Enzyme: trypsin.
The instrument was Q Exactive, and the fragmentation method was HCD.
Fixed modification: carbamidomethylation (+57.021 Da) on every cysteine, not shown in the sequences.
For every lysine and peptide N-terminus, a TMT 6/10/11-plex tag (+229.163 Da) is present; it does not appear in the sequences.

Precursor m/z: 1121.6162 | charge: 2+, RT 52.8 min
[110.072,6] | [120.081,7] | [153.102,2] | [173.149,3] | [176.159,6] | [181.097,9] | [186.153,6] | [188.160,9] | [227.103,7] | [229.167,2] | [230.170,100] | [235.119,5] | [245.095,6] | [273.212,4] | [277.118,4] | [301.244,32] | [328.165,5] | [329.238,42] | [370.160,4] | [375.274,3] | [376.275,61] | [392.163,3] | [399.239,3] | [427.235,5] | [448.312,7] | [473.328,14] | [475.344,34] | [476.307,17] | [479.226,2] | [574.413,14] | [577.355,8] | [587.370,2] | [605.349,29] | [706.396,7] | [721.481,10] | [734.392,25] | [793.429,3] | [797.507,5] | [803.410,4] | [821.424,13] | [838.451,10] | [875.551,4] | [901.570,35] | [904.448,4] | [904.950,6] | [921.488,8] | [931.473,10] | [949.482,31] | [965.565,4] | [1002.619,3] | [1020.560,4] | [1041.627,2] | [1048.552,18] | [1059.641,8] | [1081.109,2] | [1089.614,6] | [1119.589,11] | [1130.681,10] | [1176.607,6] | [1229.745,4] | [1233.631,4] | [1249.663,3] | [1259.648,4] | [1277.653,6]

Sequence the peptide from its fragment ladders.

The precursor's neutral mass is 2241.218 Da, given m/z 1121.6162 and charge 2+.

From a start of water plus a proton (19.018), the y ions read from the C-terminal end:
y1 376.275: +357.257 = K(+229.16)
y2 475.344: +99.069 = V
y3 574.413: +99.069 = V
y4 721.481: +147.068 = F
y6 965.565: +244.084 = a gap that fits D + E, or M(+15.99) + P (order open)
The gap from the last y ion to the whole peptide (MH+) is 1276.66, which corresponds to residues not identified by this step

The b ions, taken from the N-terminus, build up from a proton (1.007):
b1 329.238: +328.231 = V with the terminal +229.16
b2 476.307: +147.069 = F
b3 605.349: +129.042 = E
b4 734.392: +129.043 = E
b5 821.424: +87.032 = S
b6 949.482: +128.058 = Q
b7 1048.552: +99.070 = V
b8 1119.589: +71.037 = A
b9 1176.607: +57.018 = G
b10 1277.653: +101.046 = T

Together the steps give VFEESQVAGT<gap 244.084>FVVK, with each open stretch written as its mass.

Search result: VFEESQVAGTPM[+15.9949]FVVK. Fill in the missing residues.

244.084 = PM[+15.9949] (calculated 244.088)
Calculated mass 2241.212 Da; observed 2241.218 Da.

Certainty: probable, 85%
Competing matches: VFEESQVAGTP[+15.9949]MFVVK, outside chance, 10%
Marked peaks, assuming the first: whole tag = 230.17, y1 = 376.28, b1 = 329.24, y6-CH4SO = 901.57, y2 = 475.34, a1 = 301.24, b6 = 949.48, b3 = 605.35, b4 = 734.39, b7 = 1048.55, b2 = 476.31, y3 = 574.41, b5 = 821.42, b8 = 1119.59, y4 = 721.48, y9-CH4SO = 1130.68, b6-H2O = 931.47, a3 = 577.36, a6 = 921.49, y8-CH4SO = 1059.64, imm(F) = 120.08, a4 = 706.40, a2 = 448.31, prec-CH4SO²⁺ = 1089.61, b10 = 1277.65, b9 = 1176.61, int PM[+15.9949] = 245.10, b5-H2O = 803.41, b10-H2O = 1259.65, y6 = 965.57, y10-CH4SO = 1229.75, a7 = 1020.56, int FE = 277.12, y7-CH4SO = 1002.62, a5 = 793.43, int PM[+15.9949]F = 392.16, a10 = 1249.66